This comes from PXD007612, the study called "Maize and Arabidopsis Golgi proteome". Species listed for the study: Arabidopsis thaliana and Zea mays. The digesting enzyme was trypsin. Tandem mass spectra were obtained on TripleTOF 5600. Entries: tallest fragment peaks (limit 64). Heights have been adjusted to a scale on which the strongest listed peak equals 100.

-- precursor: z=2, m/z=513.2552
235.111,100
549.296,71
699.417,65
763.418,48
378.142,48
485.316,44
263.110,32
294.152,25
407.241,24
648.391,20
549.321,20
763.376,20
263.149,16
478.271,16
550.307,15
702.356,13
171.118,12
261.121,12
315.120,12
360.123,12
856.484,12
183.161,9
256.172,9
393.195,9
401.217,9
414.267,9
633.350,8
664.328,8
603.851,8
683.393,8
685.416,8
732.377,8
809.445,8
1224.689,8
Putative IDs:
1) DFDVAALM[Oxidation]K (0.99)
Modifications: oxidation on M8
Molecular formula: C45H72N10O15S
Precursor error: +5.8 ppm
Explained intensity: 74%
Bond coverage: 6 of 8
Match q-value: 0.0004
Stretches of unproven order: D1-F2, M8-K9
Fragment assignments: a2 at 235.11; y5 at 549.30; y7-CH4SO at 699.42; y7 at 763.42; b3 at 378.14; y5-CH4SO at 485.32; b2 at 263.11; y2 at 294.15; y3 at 407.24; y6 at 648.39; y4 at 478.27; y5 M+1 at 550.31; internal VA at 171.12; b3-H2O at 360.12; internal AAL at 256.17; b7 at 732.38